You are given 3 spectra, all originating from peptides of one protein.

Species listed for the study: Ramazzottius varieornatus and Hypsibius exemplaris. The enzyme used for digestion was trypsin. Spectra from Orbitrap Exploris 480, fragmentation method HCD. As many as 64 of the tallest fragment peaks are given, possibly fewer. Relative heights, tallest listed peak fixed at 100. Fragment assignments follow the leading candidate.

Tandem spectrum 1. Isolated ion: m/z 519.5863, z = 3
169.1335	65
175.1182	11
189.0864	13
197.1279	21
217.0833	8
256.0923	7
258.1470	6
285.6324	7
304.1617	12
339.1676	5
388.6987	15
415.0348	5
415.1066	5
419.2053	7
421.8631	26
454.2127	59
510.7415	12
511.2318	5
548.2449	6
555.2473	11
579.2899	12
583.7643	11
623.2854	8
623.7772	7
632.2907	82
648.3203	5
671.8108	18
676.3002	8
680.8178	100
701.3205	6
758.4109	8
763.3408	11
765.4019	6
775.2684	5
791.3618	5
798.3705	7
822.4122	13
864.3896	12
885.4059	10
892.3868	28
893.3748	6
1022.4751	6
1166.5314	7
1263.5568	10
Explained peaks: y1 +R at 175.1182 | y2 +E at 304.1617 | y4^2+ +HE at 285.6324 | y6 +EV at 798.3705 | y7 +S at 885.4059 | y8 +H at 1022.4751 | y9^2+ +S at 555.2473 | y10 +G at 1166.5314 | y10^2+ at 583.7643 | y11 +P at 1263.5568 | y11^2+ at 632.2907 | y11^3+ at 421.8631 | y12^2+ +P at 680.8178 | y12^3+ at 454.2127 | b2 +PV at 197.1279 | y11-18^2+ at 623.2854 | y11-17^2+ at 623.7772 | y12-18^2+ at 671.8108 | a2 at 169.1335 | internal SE-28 at 189.0864 | internal SE at 217.0833 | internal PPGS at 339.1676
Best match: PVPPGSHSEVHEER (prob. 99%)

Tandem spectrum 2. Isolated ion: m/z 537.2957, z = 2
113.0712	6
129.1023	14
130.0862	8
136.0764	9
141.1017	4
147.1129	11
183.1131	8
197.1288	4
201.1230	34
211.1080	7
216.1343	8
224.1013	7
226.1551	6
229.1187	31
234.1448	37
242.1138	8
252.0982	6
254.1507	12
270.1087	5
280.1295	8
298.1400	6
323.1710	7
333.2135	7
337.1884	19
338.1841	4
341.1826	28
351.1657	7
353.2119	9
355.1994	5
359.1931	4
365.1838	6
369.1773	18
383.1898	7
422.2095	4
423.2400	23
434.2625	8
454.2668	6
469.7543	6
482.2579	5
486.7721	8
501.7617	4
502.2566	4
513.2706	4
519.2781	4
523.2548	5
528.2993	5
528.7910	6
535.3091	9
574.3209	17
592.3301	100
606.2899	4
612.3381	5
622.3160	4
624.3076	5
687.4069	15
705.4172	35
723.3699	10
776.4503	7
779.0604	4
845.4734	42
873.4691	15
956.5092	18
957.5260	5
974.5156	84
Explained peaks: y1 +K at 147.1129 | y2 +S at 234.1448 | y3 +V at 333.2135 | y4 +T at 434.2625 | y5 +T at 535.3091 | y6 +G at 592.3301 | y7 +I at 705.4172 | y7^2+ at 353.2119 | y8 +A at 776.4503 | y9 +S(-h2o) at 845.4734 | y9^2+ at 423.2400 | y10 +E at 974.5156 | b2 +VE at 229.1187 | b3 +S(-h2o) at 298.1400 | b4 +A at 369.1773 | b5 +I at 482.2579 | y1-18 at 129.1023 | y1-17 at 130.0862 | y2-18 at 216.1343 | y6-18 at 574.3209 | y7-18 at 687.4069 | y10-18 at 956.5092 | b2-18 at 211.1080 | b3-18 at 280.1295 | b4-18 at 351.1657 | b7-18 at 622.3160 | b8-18 at 723.3699 | a2 at 201.1230 | a4 at 341.1826 | a5 at 454.2668 | internal ES(-h2o)A-18 at 252.0982 | internal S(-h2o)AI at 254.1507 | internal ES(-h2o)A at 270.1087 | internal GTTV at 359.1931 | internal ES(-h2o)AI at 383.1898
Best match: VES(-h2o)AIGTTVSK (prob. 90%)

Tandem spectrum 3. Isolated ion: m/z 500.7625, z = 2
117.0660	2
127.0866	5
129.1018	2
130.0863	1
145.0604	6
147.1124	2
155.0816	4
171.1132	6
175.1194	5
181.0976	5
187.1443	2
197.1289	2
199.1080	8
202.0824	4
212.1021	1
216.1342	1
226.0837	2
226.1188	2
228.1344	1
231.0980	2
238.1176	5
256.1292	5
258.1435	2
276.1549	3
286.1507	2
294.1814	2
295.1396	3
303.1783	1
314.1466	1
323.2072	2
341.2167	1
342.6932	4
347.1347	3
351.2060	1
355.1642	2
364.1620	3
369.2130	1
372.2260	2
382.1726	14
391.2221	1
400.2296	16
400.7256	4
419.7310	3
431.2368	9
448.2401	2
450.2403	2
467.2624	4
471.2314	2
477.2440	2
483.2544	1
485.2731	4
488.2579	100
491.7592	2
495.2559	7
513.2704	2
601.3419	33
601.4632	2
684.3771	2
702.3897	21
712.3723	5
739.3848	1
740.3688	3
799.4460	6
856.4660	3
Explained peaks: y1 +R at 175.1194 | y2 +Q at 303.1783 | y4 +GA at 431.2368 | y5 +G at 488.2579 | y6 +I at 601.3419 | y7 +T at 702.3897 | y8 +P at 799.4460 | y8^2+ at 400.2296 | y9 +G at 856.4660 | b2 +SG at 145.0604 | b3 +G at 202.0824 | b6 +PTI at 513.2704 | y2-17 at 286.1507 | y5-17 at 471.2314 | y7-18 at 684.3771 | y7-18^2+ at 342.6932 | y8-18^2+ at 391.2221 | y9-18^2+ at 419.7310 | y10-18^2+ at 448.2401 | b5-18 at 382.1726 | b6-18 at 495.2559 | a2 at 117.0660 | a6 at 485.2731 | parent-18^2+ at 491.7592 | internal GP-28 at 127.0866 | internal GP at 155.0816 | internal IG at 171.1132 | internal PT-18 at 181.0976 | internal PT at 199.1080 | internal GGP at 212.1021 | internal IGG at 228.1344 | internal GPT-18 at 238.1176 | internal GPT at 256.1292 | internal GGAQ at 314.1466 | internal GPTI at 369.2130
Best match: SGGPTIGGAQR (prob. 99%)

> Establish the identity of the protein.
Cytosolic-abundant heat soluble protein 3 (CAHS3, J7M3T1, Ramazzottius varieornatus).

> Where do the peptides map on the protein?
SGGPTIGGAQR (42-52), PVPPGSHSEVHEER (55-68), VESAIGTTVSK (260-270).

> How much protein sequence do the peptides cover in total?
Sequence coverage is 12% (36 of 303 residues).